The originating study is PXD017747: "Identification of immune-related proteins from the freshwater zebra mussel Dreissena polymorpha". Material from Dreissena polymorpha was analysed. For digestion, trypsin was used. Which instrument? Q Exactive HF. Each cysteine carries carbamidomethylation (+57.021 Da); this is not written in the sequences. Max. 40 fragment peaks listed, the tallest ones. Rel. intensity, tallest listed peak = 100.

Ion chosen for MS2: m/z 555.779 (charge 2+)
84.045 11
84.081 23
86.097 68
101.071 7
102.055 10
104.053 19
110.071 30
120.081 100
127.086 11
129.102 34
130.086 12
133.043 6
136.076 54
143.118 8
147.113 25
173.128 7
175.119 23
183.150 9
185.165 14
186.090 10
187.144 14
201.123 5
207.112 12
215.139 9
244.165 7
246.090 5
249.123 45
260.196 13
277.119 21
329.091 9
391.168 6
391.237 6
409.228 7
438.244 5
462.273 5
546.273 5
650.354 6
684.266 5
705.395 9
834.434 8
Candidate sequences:
1. FEETAAAMIK | 99%
Modifications: none | Calculated mass: 1109.5427 Da | Explained intensity: 60% | Bond coverage: 6 of 9 | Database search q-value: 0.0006 | Protein match: Fibrinogen C-terminal domain-containing protein (DPMN_186126, A0A9D4DLQ6) | Precursor neutral mass: 1109.543 Da | Residues the ladder does not order: F1-E2, T4-A6
Ions assigned:
84.045 11 = imm. E-H2O
84.081 23 = imm. K-NH3
86.097 68 = imm. L/I
101.071 7 = none
102.055 10 = imm. E
104.053 19 = imm. M
110.071 30 = none
120.081 100 = imm. F
127.086 11 = none
129.102 34 = y1-H2O
130.086 12 = y1-NH3
133.043 6 = none
136.076 54 = none
143.118 8 = none
147.113 25 = y1
173.128 7 = none
175.119 23 = none
183.150 9 = none
185.165 14 = none
186.090 10 = none
187.144 14 = none
201.123 5 = none
207.112 12 = none
215.139 9 = none
244.165 7 = none
246.090 5 = none
249.123 45 = a2
260.196 13 = y2
277.119 21 = b2
329.091 9 = none
391.168 6 = none
391.237 6 = y3
409.228 7 = none
438.244 5 = none
462.273 5 = y4
546.273 5 = none
650.354 6 = none
684.266 5 = none
705.395 9 = y7
834.434 8 = y8